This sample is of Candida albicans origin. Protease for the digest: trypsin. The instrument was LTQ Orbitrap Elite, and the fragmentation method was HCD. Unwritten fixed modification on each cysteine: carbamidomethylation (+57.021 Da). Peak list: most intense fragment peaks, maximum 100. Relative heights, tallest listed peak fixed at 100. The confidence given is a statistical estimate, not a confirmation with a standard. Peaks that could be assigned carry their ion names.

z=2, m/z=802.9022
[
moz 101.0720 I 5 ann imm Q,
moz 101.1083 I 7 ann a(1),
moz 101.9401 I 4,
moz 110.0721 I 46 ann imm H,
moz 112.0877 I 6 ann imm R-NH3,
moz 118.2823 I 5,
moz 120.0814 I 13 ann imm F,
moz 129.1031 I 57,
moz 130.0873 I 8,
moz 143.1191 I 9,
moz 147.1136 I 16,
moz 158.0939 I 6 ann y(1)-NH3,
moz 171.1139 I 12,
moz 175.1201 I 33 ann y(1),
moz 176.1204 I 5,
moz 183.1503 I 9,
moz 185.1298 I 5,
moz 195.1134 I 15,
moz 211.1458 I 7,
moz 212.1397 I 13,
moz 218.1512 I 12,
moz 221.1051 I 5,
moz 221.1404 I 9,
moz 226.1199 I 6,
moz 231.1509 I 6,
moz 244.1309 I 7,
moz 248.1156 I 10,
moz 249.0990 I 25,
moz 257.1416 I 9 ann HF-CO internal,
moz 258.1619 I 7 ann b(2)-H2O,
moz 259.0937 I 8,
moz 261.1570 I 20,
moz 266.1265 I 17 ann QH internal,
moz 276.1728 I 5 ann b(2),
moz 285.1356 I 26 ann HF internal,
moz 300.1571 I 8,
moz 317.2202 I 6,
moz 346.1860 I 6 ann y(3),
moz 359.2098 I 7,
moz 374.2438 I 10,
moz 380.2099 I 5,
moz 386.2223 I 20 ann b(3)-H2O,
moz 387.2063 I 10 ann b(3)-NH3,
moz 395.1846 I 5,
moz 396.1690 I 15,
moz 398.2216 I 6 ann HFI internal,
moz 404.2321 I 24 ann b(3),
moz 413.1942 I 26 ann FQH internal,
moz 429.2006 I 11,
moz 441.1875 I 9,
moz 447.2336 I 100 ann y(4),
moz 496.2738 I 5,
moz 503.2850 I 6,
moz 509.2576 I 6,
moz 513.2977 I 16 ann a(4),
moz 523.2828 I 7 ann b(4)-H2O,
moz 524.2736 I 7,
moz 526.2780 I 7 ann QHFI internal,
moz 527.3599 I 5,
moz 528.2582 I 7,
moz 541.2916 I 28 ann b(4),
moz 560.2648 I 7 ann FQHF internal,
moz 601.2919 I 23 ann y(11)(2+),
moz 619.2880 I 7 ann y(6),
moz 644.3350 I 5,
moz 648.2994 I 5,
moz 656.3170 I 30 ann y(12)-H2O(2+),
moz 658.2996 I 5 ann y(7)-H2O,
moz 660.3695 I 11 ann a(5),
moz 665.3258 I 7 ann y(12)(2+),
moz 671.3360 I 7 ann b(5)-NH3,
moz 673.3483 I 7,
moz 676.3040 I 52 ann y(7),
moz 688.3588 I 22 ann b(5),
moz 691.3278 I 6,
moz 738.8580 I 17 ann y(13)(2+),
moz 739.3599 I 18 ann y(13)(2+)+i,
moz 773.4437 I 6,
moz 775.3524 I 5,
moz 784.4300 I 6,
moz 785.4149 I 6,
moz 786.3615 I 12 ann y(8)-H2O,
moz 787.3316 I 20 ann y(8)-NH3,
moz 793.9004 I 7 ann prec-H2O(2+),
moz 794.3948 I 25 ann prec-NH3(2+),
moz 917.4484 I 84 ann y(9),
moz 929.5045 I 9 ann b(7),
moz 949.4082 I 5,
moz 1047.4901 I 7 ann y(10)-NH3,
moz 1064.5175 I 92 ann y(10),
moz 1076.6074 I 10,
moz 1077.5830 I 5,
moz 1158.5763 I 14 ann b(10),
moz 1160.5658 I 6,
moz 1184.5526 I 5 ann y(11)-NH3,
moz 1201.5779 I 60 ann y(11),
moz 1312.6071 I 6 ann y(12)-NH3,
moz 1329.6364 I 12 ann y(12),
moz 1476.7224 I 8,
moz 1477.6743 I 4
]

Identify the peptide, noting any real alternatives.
{"KFQHFIQGGDTGNR": "very strong"}

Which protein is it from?
Large ribosomal subunit protein uL30 (RPL7A, A0A1D8PDL6), residues 216 to 229.

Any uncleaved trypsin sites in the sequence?
Cleavage was missed after K1, for a total of 1.